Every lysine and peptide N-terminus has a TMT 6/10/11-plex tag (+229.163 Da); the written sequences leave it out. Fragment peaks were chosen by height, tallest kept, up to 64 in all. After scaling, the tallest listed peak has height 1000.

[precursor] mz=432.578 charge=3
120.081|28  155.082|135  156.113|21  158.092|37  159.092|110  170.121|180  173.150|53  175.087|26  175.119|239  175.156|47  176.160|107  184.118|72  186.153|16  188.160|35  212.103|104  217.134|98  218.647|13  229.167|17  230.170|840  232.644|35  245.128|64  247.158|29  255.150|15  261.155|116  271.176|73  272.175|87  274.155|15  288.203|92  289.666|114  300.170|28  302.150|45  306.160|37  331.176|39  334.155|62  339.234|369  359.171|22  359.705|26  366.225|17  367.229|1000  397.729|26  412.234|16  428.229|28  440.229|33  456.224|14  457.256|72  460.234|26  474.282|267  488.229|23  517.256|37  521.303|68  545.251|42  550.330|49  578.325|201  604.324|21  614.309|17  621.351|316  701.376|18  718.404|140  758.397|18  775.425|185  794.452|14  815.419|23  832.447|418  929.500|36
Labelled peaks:
  175.119 y1+
  288.203 y2+
  474.282 y3+
  621.351 y4+
  718.404 y5+
  359.705 y5++
  775.425 y6+
  832.447 y7+
  929.500 y8+
  367.229 b1+
  184.118 b1++
  232.644 b2++
  521.303 b3+
  261.155 b3++
  578.325 b4+
  289.666 b4++
  158.092 y1-NH3+
  271.176 y2-NH3+
  457.256 y3-NH3+
  604.324 y4-NH3+
  701.376 y5-NH3+
  758.397 y6-NH3+
  815.419 y7-NH3+
  339.234 a1+
  550.330 a4+
  155.082 int(PG)
  212.103 int(PGG)
  217.134 int(PF-CO)
  245.128 int(PF)
  272.175 int(WI-CO)
  300.170 int(WI)
  302.150 int(GPF)
  306.160 int(FW-CO)
  334.155 int(FW)
  359.171 int(GGPF)
  456.224 int(PGGPF)
  488.229 int(GPFW)
  120.081 F immonium
  159.092 W immonium
  230.170 tag ion
Top candidate: HPGGPFWIR - almost certain, 99%
Mods: only the fixed ones
Elemental formula: C60[13C]4H91N16[15N]O12
Calculated monoisotopic mass: 1294.7138 Da
Explained intensity: 87%
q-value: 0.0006
From protein: Cytochrome b5-related protein (Cyt-b5-r, P19967)
Protein's organism: Drosophila melanogaster

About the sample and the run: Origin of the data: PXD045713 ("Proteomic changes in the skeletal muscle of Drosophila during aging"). Sampled organism(s): Drosophila melanogaster. Sample conditions: run type: fraction series; strain: w1118; material: thorax (skeletal muscle), male; mixed conditions: age 1 week and 8 weeks; fraction: 7. Proteins were subjected to digestion with trypsin. Peptides were fragmented with HCD and the spectra were recorded on Orbitrap Fusion.